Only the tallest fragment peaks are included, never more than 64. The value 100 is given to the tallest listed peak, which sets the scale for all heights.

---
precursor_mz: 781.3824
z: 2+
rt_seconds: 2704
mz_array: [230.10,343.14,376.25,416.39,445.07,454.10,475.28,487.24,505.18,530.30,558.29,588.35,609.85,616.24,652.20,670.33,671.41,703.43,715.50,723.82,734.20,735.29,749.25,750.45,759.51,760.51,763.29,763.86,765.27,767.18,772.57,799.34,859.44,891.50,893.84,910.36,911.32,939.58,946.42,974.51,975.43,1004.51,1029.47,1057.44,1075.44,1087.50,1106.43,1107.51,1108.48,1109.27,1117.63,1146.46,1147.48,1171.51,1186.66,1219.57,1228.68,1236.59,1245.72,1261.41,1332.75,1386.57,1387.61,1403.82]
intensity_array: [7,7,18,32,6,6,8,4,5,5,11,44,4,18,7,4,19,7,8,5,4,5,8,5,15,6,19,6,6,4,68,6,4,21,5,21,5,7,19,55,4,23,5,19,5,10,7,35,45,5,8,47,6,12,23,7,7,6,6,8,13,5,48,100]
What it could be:
  [TMT6plex]-ADAEFFFNTDR [0.99]
Formula: C68[13C]4H101N16[15N]O22 | Theoretical neutral mass: 1560.7412 Da | Precursor mass error: +5.8 ppm | Explained intensity: 38% | Bond coverage: 9 of 10 | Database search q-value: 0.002 | Observed mass: 1560.750 Da | Cleavage: one end was not made by the enzyme
Fragment matches:
precursor-H2O 2+: 772.57
b10: 1387.61
y9: 1146.46
a4: 588.35
b6: 910.36
b7: 1057.44
b5: 763.29
y7: 946.42
b4: 616.24
b8: 1171.51
y10: 1261.41
y5: 652.20
y6: 799.34
y9 isotope: 1147.48
a5: 735.29
y8: 1075.44
a7: 1029.47
b6 isotope: 911.32
y4: 505.18
b3: 487.24

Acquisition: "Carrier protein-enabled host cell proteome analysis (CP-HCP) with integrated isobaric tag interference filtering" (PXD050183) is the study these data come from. The sample originates from Escherichia coli. Cleaved with trypsin. Mass spectrometer: Orbitrap Fusion. Fragmentation method: CID. Low-resolution MS/MS; allow 0.5 m/z on fragment masses.